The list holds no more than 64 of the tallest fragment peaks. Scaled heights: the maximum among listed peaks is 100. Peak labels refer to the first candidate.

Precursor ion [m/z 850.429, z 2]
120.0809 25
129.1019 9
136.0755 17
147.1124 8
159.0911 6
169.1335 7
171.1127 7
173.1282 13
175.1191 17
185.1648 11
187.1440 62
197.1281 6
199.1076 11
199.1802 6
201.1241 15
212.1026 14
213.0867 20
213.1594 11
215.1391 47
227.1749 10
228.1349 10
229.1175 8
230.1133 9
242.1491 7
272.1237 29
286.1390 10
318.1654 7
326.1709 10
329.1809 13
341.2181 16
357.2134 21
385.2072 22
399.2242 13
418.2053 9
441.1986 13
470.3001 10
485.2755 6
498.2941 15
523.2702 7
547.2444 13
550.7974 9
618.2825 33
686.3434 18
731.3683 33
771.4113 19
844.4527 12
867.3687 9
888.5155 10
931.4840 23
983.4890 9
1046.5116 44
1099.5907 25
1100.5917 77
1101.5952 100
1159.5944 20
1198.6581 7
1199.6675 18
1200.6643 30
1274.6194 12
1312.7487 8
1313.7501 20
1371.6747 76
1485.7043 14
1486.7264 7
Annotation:
- 175.12: y1 +R
- 418.21: y3 +NE
- 547.24: y4 +E
- 618.28: y5 +A
- 731.37: y6 +L
- 844.45: y7 +L
- 931.48: y8 +S
- 1046.51: y9 +D
- 1159.59: y10 +I
- 1274.62: y11 +D
- 1371.67: y12 +P
- 686.34: y12++
- 1485.70: y13 +N
- 215.14: b2 +TL
- 329.18: b3 +N
- 197.13: b2-H2O
- 187.14: a2
- 326.17: int(PDI)
- 441.20: int(PDID)
Interpretation: TLNPDIDSLLAENER
Probability: 99%
Not ruled out: none
Chemical formula: C71H118N20O28; Cleavages seen: 12 of 14; Organism: Giardia intestinalis; Precursor neutral mass: 1698.843 Da; Residues the ladder does not order: T1-L2, N13-E14

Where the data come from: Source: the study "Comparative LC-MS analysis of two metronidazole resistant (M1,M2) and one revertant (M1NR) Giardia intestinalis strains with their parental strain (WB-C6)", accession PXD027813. In terms of species, the sample is from Giardia lamblia ATCC 50803. Recorded for this sample: material: trophozoite cells; medium: TYI-S-33; strain: WB-C6; genotype: parental, metronidazole sensitive. Proteins were cut into peptides with trypsin. The instrument was Q Exactive Plus, and the fragmentation method was HCD.